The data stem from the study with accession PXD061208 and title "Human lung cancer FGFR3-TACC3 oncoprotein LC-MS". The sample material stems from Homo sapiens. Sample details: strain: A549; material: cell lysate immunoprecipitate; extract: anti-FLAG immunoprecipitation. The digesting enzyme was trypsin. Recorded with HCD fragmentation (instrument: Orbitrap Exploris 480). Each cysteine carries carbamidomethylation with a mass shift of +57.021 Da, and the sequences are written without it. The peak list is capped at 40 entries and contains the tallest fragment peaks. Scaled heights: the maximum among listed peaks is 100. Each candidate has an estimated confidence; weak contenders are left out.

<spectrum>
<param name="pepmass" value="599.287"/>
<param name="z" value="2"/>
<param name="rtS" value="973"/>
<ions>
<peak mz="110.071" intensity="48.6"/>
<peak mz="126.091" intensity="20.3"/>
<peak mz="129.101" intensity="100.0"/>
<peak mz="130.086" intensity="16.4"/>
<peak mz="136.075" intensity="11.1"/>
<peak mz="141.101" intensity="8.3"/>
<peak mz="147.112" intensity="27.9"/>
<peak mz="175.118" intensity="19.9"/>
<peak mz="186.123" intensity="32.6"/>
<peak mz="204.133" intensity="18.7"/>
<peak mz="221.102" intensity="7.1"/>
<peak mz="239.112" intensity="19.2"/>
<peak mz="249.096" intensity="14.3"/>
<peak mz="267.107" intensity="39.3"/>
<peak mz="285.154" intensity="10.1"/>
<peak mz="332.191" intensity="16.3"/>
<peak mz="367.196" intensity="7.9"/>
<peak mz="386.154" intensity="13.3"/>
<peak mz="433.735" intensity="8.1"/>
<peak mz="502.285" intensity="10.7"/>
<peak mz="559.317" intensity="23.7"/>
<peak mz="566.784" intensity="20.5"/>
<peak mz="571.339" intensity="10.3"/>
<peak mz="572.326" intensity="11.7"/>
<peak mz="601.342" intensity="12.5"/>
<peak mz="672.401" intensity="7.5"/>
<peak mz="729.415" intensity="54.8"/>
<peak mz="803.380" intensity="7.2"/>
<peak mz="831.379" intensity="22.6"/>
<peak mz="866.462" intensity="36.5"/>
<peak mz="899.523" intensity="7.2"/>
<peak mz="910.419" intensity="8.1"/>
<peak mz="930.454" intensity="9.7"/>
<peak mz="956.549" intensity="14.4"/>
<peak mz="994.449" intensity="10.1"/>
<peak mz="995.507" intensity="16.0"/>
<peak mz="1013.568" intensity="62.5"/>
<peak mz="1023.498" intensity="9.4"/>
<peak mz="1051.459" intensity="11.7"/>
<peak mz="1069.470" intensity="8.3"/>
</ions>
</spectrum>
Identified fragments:
* 147.112 = y1 +K
* 204.133 = y2 +G
* 367.196 = y3 +Y
* 910.419 = y7
* 1023.498 = y8 +I
* 831.379 = b7
* 994.449 = b8 +Y
* 1051.459 = b9 +G
* 129.101 = y1-H2O
* 130.086 = y1-NH3
* 186.123 = y2-H2O
* 803.380 = a7
* 136.075 = immonium Y
Best hit: SSIEREEYGK
Chance of being right: 0.99
Modified residues: none
Formula: C50H80N14O20
Cleavages seen: 5 of 9
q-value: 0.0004
Protein: FACT complex subunit SSRP1 (SSRP1, Q08945)
Species: Homo sapiens
Specificity: one end was not made by the enzyme